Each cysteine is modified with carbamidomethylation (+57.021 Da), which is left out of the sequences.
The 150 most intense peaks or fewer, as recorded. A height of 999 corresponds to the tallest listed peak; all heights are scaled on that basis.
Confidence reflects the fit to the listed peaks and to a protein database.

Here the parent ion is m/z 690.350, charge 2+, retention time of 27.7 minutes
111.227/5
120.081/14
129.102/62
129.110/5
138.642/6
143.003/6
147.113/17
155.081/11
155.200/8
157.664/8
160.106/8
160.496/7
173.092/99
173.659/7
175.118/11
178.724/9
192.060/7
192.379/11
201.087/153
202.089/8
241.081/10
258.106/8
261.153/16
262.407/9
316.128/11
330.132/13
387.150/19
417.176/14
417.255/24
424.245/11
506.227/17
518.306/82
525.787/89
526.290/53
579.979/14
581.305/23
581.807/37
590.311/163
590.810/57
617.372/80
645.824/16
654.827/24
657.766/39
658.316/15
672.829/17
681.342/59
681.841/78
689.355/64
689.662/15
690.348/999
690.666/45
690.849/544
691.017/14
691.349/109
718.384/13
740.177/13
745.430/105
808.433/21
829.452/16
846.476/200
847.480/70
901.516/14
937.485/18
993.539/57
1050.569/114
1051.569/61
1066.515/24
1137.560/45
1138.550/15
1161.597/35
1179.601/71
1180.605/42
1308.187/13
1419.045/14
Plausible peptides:
- AEEGFTQVTRKGG: confident, 99%
Cleavages seen: 10 of 12 | Protein match: RNA-binding protein PNO1 (PNO1, Q9NRX1) | Position in protein: 12-24 | Taxon: Homo sapiens | Neutral mass: 1378.685 Da | Order not shown by the fragments: K11-G13
Fragment matches:
120.081,imm(F)
173.092,a2
201.087,b2
202.089,b2 13C
261.153,y3
330.132,b3
387.150,b4
417.255,y4
518.306,y5
525.787,y10²⁺
526.290,y10²⁺ 13C
581.305,y11-H2O²⁺
590.311,y11²⁺
590.810,y11²⁺ 13C
617.372,y6
645.824,y12-H2O²⁺
654.827,y12²⁺
681.342,parent-H2O²⁺
681.841,parent-NH3²⁺
690.348,parent²⁺
690.849,parent²⁺ 13C
691.349,parent²⁺ 13C2
745.430,y7
829.452,y8-NH3
846.476,y8
847.480,y8 13C
993.539,y9
1050.569,y10
1051.569,y10 13C
1161.597,y11-H2O
1179.601,y11
1180.605,y11 13C

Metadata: Sample source (organism): Homo sapiens. Fragmentation type: HCD.